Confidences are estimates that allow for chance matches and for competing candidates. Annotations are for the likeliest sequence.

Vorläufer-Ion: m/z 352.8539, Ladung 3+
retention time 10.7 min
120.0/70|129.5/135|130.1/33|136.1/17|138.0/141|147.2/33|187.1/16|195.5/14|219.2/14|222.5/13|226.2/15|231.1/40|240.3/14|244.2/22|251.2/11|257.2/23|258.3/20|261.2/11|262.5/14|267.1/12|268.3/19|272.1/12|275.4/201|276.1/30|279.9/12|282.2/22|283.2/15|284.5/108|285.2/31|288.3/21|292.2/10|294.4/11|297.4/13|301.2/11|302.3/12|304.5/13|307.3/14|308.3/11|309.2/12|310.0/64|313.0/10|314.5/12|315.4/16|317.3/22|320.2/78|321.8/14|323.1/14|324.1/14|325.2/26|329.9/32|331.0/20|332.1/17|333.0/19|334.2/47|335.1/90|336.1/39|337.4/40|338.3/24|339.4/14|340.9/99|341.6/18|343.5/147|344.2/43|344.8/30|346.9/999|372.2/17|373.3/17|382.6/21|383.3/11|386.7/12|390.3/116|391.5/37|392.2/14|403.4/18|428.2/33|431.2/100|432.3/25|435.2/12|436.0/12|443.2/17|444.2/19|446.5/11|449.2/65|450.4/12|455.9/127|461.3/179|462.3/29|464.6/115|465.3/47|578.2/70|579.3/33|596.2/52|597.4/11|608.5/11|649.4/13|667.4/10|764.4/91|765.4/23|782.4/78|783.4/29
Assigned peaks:
m/z 147.2: y1 +K
m/z 275.4: y2 +K
m/z 138.0: y2^2+
m/z 390.3: y3 +D
m/z 461.3: y4 +A
m/z 231.1: y4^2+
m/z 464.6: y7^2+ +RYF
m/z 449.2: b3 +ERY
m/z 596.2: b4 +F
m/z 334.2: b5^2+ +A
m/z 782.4: b6 +D
m/z 455.9: b7^2+ +K
m/z 130.1: y1-NH3
m/z 257.2: y2-H2O
m/z 431.2: b3-H2O
m/z 578.2: b4-H2O
m/z 764.4: b6-H2O
m/z 346.9: p-H2O^3+
m/z 120.0: imm(F)
m/z 450.4: b3 isotope
m/z 462.3: y4 isotope
m/z 579.3: b4-H2O isotope
m/z 597.4: b4 isotope
m/z 765.4: b6-H2O isotope
m/z 783.4: b6 isotope
Hits:
1. ERYFADKK - 0.99
Elemental formula: C48H73N13O14 | Precursor error: -0.1 ppm | Intensity explained: 58% | Bonds covered: 6 of 7 | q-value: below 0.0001 | Neutral mass: 1055.540 Da

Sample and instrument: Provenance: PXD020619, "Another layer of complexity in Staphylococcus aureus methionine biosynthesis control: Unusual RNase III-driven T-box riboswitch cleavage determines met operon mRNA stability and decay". Sample source (organism): Staphylococcus aureus subsp. aureus str. Newman. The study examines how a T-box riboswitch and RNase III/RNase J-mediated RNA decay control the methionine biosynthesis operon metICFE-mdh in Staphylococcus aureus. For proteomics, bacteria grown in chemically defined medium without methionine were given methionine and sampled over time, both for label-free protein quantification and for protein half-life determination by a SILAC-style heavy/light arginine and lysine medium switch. Sample conditions: strain: Newman; material: cells; medium: chemically defined medium without methionine; treatment: methionine addition after methionine deprivation; dose: 10 mM methionine; time: 60 min after methionine addition; method: Orbitrap Elite, label-free. Digestion protease: trypsin. Fragmentation was done with CID. Fragment m/z values are accurate only to about 0.5.